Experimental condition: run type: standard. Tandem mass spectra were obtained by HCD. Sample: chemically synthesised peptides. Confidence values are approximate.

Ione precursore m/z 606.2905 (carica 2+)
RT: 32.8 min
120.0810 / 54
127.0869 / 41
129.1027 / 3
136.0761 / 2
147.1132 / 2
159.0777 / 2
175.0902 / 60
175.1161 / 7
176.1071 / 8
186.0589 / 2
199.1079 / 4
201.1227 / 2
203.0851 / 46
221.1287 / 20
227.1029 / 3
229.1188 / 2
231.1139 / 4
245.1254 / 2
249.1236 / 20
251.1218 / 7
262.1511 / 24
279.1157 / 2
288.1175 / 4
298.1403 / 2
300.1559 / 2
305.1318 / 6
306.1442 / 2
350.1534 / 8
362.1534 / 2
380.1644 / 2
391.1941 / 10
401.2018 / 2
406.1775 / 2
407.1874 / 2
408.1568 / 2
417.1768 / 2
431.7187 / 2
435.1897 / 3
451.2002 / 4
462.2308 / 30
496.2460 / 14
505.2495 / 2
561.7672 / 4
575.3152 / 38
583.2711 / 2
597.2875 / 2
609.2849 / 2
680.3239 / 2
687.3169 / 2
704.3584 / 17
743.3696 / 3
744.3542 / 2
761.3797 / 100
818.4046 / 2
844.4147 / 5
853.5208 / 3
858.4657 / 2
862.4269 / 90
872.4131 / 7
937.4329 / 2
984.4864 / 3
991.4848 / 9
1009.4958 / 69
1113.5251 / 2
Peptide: AMFTGELAESR
Reliability: 0.99
Other candidates: none
PTMs: none
Formula: C51H82N14O18S
Error: +1.0 ppm
Neutral mass: 1210.566 Da
Stretches of unproven order: A1-M2, S10-R11
Fragment matches: imm. F 120.0810, int TG 159.0777, a2 175.0902, b2 203.0851, int FT-CO 221.1287, int FT-H2O 231.1139, y2-NH3 245.1254, int FT 249.1236, int MF-CO 251.1218, y2 262.1511, int MF 279.1157, int TGE 288.1175, int GEL 300.1559, int FTG 306.1442, b3 350.1534, int MFT-H2O 362.1534, int MFT 380.1644, y3 391.1941, int TGEL 401.2018, y8^2 431.7187, int FTGE 435.1897, b4 451.2002, y4 462.2308, y9-H2O^2 496.2460, y9^2 505.2495, y10-H2O^2 561.7672, y5 575.3152, parent-H2O^2 597.2875, y6 704.3584, y7-H2O 743.3696, y7-NH3 744.3542, y7 761.3797, y8-H2O 844.4147, y8 862.4269, y9-H2O 991.4848, y9 1009.4958